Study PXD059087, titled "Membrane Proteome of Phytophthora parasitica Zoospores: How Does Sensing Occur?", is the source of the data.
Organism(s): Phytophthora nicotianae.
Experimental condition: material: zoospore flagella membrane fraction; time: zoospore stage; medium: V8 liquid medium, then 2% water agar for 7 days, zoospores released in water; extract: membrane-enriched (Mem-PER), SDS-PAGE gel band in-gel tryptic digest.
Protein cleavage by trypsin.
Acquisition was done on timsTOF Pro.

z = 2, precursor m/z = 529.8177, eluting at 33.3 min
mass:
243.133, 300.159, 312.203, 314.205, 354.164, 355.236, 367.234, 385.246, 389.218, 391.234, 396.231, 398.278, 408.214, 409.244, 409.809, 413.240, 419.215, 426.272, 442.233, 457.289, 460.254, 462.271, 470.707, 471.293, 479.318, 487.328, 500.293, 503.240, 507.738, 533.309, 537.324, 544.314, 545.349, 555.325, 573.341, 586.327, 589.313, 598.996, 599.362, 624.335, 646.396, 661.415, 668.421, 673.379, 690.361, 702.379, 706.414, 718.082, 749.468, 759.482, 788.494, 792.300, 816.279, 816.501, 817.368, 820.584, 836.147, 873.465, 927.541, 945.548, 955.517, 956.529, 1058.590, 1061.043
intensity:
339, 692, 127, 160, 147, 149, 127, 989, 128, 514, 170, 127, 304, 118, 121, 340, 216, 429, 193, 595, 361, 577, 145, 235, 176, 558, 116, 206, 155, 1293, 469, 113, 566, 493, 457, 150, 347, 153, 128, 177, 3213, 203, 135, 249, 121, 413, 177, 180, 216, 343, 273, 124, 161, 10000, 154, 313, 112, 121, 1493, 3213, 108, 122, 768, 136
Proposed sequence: LEGLLAAFPK, 98%
PTMs: none; Theoretical neutral mass: 1057.6172 Da; Precursor error: +3.5 ppm; Matched intensity: 66%; Bond coverage: 7 of 9; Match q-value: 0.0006; Observed mass: 1057.621 Da
Annotated peaks:
mz,ion
391.23,y3+
462.27,y4+
533.31,y5+
646.40,y6+
759.48,y7+
816.50,y8+
945.55,y9+
243.13,b2+
300.16,b3+
413.24,b4+
927.54,y9-H2O+
385.25,a4+
355.24,int(GLLA)